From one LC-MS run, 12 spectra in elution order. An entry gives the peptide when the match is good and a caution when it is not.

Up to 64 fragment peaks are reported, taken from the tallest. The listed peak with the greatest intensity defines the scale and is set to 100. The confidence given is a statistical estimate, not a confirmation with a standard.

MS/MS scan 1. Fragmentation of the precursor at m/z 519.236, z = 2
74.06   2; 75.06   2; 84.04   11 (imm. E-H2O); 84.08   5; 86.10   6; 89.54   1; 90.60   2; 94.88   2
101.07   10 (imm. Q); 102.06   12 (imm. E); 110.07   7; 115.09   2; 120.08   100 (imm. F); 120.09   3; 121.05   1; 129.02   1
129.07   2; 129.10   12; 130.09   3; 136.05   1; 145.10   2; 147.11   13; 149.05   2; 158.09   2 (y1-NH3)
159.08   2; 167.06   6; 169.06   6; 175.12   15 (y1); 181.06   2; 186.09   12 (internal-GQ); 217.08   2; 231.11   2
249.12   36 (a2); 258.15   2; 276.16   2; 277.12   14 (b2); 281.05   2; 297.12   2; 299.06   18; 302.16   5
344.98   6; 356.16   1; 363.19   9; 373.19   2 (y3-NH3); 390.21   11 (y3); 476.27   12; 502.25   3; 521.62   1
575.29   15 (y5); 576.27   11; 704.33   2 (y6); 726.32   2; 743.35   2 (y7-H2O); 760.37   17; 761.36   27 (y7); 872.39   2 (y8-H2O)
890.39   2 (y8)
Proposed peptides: {"FEGQ(deam)GQSQR": "65%", "FEGQGQ(deam)SQR": "35%"}
Localization is not certain.

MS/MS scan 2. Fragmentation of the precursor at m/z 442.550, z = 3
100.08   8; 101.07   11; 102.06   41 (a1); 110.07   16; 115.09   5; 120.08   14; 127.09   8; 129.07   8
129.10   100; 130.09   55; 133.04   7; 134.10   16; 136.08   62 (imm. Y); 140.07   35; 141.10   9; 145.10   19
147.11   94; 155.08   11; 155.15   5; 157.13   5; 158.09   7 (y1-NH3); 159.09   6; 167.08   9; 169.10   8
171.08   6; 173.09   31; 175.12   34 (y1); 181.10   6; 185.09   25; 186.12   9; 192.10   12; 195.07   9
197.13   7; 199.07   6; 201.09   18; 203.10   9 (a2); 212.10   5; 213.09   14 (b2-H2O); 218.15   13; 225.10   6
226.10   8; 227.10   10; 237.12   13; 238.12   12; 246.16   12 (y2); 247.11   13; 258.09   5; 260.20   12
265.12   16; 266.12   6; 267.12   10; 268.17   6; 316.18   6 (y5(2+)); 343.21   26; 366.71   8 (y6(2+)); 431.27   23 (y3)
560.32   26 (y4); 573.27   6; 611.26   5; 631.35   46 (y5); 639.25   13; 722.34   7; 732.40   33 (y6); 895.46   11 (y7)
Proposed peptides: {"ETAEYTAEK(cam)AR": "75%"}

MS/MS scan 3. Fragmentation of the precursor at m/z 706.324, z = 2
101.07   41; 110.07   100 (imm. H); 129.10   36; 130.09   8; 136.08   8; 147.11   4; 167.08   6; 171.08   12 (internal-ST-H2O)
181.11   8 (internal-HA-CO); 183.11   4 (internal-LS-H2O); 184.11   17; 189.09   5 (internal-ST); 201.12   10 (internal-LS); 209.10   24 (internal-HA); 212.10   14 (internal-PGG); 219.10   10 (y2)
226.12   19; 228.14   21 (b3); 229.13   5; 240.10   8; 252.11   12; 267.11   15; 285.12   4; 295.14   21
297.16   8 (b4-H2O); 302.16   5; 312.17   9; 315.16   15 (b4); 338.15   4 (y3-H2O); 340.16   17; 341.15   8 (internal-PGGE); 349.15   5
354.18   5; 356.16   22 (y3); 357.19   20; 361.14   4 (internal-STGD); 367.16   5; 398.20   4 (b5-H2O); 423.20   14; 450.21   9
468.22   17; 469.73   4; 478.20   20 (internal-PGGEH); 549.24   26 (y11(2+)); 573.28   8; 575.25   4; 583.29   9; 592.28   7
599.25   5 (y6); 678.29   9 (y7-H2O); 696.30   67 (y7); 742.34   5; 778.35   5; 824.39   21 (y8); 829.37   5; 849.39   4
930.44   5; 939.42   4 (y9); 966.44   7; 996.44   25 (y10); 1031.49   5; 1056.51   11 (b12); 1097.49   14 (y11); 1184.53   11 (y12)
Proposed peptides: {"GGLSTGDKPGGEHAE": "99%"}

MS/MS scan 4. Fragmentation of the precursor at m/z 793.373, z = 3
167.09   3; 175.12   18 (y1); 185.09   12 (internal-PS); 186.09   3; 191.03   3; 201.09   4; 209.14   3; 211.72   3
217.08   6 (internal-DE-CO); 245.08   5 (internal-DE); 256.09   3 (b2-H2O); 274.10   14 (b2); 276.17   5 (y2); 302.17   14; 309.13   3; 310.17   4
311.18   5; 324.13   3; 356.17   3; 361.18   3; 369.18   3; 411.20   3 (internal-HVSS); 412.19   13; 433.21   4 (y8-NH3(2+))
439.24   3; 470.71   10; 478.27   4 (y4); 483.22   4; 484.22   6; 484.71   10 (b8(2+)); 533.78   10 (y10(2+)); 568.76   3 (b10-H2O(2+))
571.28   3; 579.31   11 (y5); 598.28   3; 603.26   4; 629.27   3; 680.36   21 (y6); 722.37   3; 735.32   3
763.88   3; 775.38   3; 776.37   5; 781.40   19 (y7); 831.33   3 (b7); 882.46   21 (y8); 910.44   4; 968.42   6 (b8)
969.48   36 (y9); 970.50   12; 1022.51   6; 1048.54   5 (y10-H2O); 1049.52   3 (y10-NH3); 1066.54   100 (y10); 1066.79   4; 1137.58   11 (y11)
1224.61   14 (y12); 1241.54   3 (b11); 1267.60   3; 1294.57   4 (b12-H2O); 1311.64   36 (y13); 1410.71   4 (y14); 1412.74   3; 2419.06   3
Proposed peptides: {"(cam)-TDEGNKEHVSSAPSTTTTTTTR": "55%", "TD(cam)EGNKEHVSSAPSTTTTTTTR": "15%"}
Localization is not certain.

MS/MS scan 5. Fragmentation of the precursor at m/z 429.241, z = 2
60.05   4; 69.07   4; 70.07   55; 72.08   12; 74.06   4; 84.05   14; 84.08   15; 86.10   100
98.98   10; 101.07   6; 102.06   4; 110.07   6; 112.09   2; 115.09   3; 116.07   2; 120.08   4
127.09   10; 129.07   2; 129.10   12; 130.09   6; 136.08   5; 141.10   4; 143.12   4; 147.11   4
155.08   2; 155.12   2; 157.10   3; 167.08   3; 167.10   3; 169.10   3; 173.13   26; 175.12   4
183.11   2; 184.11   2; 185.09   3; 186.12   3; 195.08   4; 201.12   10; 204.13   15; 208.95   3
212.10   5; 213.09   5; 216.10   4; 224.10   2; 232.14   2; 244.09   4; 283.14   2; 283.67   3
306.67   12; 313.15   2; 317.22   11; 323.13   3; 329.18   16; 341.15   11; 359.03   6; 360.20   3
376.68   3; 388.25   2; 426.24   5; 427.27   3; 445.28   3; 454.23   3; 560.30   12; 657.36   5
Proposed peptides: none found

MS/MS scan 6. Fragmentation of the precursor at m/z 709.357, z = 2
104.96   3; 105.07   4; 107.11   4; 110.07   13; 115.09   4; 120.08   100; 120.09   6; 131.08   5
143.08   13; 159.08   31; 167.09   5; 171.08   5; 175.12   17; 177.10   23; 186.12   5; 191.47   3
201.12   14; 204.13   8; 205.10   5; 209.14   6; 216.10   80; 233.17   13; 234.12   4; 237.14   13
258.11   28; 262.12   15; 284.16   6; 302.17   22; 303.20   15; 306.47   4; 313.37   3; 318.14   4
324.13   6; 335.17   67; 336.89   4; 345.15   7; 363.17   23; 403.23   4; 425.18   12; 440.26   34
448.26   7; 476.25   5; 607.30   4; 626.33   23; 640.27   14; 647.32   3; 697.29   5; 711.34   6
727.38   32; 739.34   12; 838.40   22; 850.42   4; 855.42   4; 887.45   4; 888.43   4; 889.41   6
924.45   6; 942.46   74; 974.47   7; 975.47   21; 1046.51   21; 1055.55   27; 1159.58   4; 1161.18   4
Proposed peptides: none found

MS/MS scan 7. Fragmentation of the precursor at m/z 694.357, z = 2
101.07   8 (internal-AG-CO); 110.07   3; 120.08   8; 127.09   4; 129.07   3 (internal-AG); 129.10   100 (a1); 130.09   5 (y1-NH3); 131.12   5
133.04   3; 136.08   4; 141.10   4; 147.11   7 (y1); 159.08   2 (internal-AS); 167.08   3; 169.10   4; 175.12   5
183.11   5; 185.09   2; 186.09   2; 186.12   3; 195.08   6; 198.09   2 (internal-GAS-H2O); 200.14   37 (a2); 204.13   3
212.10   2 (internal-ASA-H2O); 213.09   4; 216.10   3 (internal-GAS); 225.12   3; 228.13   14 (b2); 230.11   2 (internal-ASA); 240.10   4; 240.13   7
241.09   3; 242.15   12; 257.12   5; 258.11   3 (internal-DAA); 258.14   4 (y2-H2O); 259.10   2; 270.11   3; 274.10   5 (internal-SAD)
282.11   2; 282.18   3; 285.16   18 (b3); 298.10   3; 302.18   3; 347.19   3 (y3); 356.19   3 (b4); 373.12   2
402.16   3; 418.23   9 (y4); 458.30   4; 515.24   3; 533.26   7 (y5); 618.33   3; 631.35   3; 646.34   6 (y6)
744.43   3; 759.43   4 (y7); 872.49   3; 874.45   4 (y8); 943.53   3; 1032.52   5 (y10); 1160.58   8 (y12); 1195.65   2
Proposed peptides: {"(cam)-VAGASADILDAAEK": "70%"}

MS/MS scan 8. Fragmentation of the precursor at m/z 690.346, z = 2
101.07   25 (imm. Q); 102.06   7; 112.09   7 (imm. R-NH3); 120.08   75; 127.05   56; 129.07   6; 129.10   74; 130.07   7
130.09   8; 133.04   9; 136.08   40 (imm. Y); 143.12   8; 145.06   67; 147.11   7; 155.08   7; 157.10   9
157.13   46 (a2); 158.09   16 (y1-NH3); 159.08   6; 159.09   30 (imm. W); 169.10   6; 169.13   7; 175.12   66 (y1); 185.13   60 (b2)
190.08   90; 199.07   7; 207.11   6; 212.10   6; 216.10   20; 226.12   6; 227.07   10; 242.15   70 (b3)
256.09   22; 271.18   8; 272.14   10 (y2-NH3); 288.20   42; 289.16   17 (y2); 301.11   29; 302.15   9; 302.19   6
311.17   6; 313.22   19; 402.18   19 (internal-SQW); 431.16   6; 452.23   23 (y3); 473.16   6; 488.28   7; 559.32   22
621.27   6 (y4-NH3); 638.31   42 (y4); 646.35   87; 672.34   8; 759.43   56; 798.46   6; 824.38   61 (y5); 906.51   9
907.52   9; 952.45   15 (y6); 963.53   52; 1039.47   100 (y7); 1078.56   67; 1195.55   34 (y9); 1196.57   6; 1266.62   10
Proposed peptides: {"LAGVSQWWYNR": "99%"}

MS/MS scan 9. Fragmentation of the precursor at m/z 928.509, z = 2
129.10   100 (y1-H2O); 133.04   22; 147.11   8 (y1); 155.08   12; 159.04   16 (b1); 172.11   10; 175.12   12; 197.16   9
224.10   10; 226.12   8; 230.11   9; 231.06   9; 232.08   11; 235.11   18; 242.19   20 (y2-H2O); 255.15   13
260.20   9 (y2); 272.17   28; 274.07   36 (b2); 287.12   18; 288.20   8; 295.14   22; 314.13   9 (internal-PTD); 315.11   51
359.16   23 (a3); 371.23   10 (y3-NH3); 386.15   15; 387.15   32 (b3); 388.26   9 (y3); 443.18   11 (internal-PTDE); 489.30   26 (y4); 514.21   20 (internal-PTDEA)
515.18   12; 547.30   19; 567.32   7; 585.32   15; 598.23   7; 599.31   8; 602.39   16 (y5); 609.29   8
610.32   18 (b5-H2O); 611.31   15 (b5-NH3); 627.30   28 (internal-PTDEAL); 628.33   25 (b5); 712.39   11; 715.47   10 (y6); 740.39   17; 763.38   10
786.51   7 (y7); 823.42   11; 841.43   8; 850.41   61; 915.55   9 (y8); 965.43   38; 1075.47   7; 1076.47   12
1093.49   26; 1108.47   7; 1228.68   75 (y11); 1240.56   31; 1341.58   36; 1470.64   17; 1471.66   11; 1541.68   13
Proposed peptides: {"(carb)-DDLKLPTDEALLTQLK": "90%"}

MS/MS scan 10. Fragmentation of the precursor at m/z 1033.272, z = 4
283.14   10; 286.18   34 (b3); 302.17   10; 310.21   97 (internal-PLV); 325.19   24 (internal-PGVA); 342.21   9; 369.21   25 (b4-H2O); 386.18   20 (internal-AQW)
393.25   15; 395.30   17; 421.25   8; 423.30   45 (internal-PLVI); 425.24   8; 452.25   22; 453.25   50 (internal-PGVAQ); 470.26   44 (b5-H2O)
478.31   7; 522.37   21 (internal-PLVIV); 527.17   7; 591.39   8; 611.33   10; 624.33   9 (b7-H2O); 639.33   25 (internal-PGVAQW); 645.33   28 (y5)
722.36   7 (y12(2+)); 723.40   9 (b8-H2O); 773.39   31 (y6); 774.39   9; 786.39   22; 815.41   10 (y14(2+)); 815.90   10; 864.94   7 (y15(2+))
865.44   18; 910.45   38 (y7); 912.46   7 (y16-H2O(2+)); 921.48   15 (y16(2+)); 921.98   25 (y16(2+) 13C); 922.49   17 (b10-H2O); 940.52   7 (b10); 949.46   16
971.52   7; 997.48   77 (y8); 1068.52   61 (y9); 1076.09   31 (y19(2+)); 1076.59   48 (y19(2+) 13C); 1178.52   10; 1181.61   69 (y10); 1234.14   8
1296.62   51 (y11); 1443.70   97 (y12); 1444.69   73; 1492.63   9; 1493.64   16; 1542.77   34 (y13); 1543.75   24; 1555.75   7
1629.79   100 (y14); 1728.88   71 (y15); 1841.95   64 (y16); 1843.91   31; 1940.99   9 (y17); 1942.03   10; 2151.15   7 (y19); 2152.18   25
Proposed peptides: {"TIATTPGVAQWFYNDGQEPLVIVSVFDLASHQNQLDR": "90%"}

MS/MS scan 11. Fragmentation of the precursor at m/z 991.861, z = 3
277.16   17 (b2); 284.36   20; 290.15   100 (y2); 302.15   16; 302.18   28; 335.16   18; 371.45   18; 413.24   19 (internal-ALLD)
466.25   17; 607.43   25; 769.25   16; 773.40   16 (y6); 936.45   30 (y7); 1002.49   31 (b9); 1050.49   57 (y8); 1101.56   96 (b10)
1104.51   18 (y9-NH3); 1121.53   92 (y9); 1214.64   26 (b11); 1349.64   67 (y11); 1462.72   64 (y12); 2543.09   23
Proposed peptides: {"IYNSGEQPLVIIALLDIANYQNQLDR": "90%"}

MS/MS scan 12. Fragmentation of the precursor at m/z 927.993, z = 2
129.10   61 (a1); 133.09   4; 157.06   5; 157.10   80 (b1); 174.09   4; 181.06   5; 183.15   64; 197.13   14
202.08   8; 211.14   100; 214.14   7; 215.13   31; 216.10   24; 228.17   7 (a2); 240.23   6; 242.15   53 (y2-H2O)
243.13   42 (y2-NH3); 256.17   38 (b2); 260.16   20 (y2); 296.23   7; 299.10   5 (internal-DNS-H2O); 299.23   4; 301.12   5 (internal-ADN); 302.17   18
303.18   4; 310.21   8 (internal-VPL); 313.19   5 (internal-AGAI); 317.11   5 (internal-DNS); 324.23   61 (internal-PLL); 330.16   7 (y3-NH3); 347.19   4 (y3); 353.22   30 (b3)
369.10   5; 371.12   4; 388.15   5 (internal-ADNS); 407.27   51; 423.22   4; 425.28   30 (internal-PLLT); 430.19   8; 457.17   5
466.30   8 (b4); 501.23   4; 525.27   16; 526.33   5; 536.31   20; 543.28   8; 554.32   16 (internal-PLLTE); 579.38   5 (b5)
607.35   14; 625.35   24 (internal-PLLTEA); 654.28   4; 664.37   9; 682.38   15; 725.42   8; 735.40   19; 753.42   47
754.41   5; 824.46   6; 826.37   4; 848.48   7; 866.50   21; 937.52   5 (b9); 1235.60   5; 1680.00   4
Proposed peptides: {"(carb)-LVPLLTEAGAIADNSSQL": "40%"}

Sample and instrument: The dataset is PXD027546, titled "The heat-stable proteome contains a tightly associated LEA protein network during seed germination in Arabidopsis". Organism(s): Arabidopsis thaliana. Heat-stable protein fraction (95 °C, 10 min); filter-aided urea digestion with trypsin/Lys-C; C18 desalting; nanoLC on a PepMap C18 25 cm column with a 120 min gradient; Q Exactive HF, data-dependent top-10 positive-mode acquisition. Experimental condition: strain: Col-0; genotype: wild type; extract: heat-stable protein fraction. Digestion protease: trypsin. Tandem mass spectra were obtained on Q Exactive HF by means of HCD fragmentation.